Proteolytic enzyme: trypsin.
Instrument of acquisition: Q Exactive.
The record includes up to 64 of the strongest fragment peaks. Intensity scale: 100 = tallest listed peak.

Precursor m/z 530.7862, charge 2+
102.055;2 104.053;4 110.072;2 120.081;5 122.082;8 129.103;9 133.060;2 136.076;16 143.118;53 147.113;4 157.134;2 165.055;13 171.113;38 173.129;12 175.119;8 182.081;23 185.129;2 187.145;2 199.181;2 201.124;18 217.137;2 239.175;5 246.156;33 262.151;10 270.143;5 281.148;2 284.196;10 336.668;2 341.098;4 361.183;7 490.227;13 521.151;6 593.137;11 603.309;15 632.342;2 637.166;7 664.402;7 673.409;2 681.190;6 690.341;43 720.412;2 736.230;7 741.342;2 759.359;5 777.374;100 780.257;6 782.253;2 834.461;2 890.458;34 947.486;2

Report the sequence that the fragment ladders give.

The neutral mass of the precursor (m/z 530.7862, 2+) is 1059.558 Da.

y ions, from the C-terminus, starting at water plus a proton (19.018):
y1 175.119: +156.101 = R
y2 246.156: +71.037 = A
y3 361.183: +115.027 = D
y4 490.227: +129.044 = E
y5 603.309: +113.082 = L/I
y6 690.341: +87.032 = S
y7 777.374: +87.033 = S
y8 890.458: +113.084 = L/I
MH+ minus the last y ion: 170.11 = a gap, perhaps A + V, or G + L/I

b ladder as read from the N-terminus, with a proton (1.007) as the base:
b2 171.113: +170.106 = a gap, perhaps A + V, or G + L/I
b3 284.196: +113.083 = L/I

Result: <gap 170.106>LSSLEDAR, incomplete where a mass is shown. I and L are not distinguished.

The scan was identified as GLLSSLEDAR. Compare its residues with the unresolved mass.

The gap of 170.106 is GL, calculated 170.106.
The whole peptide comes to 1059.556 Da, against 1059.558 measured.

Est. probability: 0.99
Annotated peaks:
102.055	Imm-E
143.118	a2
171.113	b2
173.129	internal-LS-CO
175.119	y1
201.124	internal-LS
246.156	y2
284.196	b3
336.668	y6-H2O^2+
361.183	y3
490.227	y4
603.309	y5
690.341	y6
759.359	y7-H2O
777.374	y7
890.458	y8